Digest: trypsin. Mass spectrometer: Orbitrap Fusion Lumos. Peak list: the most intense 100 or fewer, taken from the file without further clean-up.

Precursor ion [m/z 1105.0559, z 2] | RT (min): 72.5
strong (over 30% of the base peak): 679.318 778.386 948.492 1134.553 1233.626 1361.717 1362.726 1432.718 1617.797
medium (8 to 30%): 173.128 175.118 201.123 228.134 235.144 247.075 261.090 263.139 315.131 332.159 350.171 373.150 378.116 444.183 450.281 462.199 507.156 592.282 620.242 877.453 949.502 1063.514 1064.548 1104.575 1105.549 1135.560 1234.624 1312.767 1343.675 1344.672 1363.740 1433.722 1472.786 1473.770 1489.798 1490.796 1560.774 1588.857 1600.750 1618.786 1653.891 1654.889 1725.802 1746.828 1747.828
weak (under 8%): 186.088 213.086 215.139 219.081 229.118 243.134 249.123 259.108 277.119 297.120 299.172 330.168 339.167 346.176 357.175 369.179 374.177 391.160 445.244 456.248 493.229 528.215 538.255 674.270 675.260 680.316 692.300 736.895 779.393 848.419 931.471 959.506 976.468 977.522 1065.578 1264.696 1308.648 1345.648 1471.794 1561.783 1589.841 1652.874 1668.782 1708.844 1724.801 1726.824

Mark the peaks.
- y(1) +R, 175.12
- y(5), 592.28
- y(6) +S, 679.32
- y(7) +V, 778.39
- y(8) +V, 877.45
- y(9) +A, 948.49
- y(10) +D, 1063.51
- y(11) +A, 1134.55
- y(12) +V, 1233.63
- y(14) +AQ, 1432.72
- y(15) +Q, 1560.77
- y(17) +EG, 1746.83
- b(2) +VY, 263.14
- b(3) +S, 350.17
- b(8), 848.42
- b(9) +Q, 976.47
- b(16), 1617.80
- y(9)-NH3, 931.47
- y(13)-H2O, 1343.68
- y(16)-NH3, 1600.75
- b(3)-H2O, 332.16
- b(4)-H2O, 445.24
- a(2), 235.14
- int. SL-CO, 173.13
- int. GQ, 186.09
- int. SL, 201.12
- int. LE-CO, 215.14
- int. QV, 228.13
- int. LE, 243.13
- int. EGQ-H2O, 297.12
- int. AQV, 299.17
- int. EGQ, 315.13
- int. VADA, 357.18
- int. YSLE, 493.23
- y(6)+i, 680.32
- y(7)+i, 779.39
- y(9)+i, 949.50
- y(11)+i, 1135.56
- y(12)+i, 1234.62
- y(14)+i, 1433.72
- y(15)+i, 1561.78
- b(16)+i, 1618.79
- y(17)+i, 1747.83

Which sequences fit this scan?
VYSLEGQAQVADAVVSSCLNR
Est. probability: 0.99
Other candidates: none close

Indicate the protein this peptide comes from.
Fatty acid synthase (FASN, A0A6J2FN53), residues 1070 to 1090.

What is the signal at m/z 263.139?
m/z 263.139 = b(2); the first 2 residues (VY), charge 1+.

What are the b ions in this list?
b2, b3, b8, b9 and b16.

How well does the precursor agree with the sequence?
Expected m/z 1105.0495; deviation +5.8 ppm.